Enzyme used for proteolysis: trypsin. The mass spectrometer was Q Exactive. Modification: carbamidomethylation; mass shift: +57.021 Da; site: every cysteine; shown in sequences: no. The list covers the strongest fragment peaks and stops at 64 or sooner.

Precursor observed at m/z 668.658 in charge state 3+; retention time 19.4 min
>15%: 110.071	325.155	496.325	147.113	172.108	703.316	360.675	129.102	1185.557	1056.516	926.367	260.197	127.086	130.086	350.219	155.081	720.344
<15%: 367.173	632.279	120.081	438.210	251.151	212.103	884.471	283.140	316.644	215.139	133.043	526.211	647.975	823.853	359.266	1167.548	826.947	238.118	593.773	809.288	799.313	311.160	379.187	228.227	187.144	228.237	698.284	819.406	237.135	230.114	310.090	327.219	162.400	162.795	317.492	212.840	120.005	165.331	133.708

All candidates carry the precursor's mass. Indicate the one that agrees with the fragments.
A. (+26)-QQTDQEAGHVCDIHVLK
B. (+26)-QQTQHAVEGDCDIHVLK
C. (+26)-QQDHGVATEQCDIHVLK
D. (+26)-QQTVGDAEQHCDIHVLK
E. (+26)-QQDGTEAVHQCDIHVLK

(+26)-QQTQHAVEGDCDIHVLK, choice B. Compare the matched b and y ions: 8 for A, 14 for B, 8 for C, 8 for D and 8 for E.

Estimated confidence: highly likely
Annotated peaks: immonium H (110.071); b5++ (325.155); y4 (496.325); y1 (147.113); b6-NH3 (703.316); b6++ (360.675); y1-H2O (129.102); y10 (1185.557); y9 (1056.516); y2 (260.197); a1 (127.086); y1-NH3 (130.086); internal IHV (350.219); b1 (155.081); b6 (720.344); internal TQH (367.173); b5-NH3 (632.279); internal TQHA (438.210); internal IH (251.151); internal QT-H2O (212.103); y7 (884.471); b2 (283.140); b5-NH3++ (316.644); immonium C(cam) (133.043); internal CDIH (526.211); y3 (359.266); y10-H2O (1167.548); b12++ (698.284); b7 (819.406); internal HV (237.135); internal QT (230.114)